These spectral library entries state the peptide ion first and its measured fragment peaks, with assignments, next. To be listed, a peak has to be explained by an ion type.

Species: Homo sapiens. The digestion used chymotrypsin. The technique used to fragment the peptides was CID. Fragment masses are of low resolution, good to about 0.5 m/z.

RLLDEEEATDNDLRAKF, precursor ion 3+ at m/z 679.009
489.85 25 y8++
498.35 31 b4
520.24 28 b9-H2O++
627.17 29 b5 or y16+++
634.56 29 y5
756.37 33 b6
836.07 43 b14++
871.44 37 b15++
885.46 64 b7
886.49 26 b7 isotope
935.73 100 b16++
956.46 41 b8
978.52 24 y8
Reliability: 99%

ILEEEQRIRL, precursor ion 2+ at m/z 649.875
199.22 2 a2
227.19 2 b2
288.21 2 y2
343.35 5 y5++
401.34 2 y3
407.93 4 y6++
472.43 10 y7++
537.05 3 y8++
584.65 14 b9++ or y9-H2O++
593.37 100 y9++
668.40 3 y5-NH3
685.51 3 y5
797.47 3 y6-NH3
898.49 3 b7
899.46 2 b7 isotope
926.48 4 y7-NH3
1011.51 3 b8
1012.55 2 b8 isotope
1055.54 7 y8-NH3
1056.55 2 y8-NH3 isotope
Reliability: 99%

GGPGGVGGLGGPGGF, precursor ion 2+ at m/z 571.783
326.17 11 b5
377.22 17 y4
425.23 79 b6
434.19 42 y5
482.24 19 b7
491.33 87 y6
562.70 70 precursor-H2O++
634.30 22 b9-H2O
652.28 75 b9
653.32 13 b9 isotope
661.36 26 y8
709.32 36 b10
718.35 100 y9
719.33 21 y9 isotope
766.36 21 b11
817.40 19 y10
920.45 19 b13
977.49 22 b14
Reliability: 99%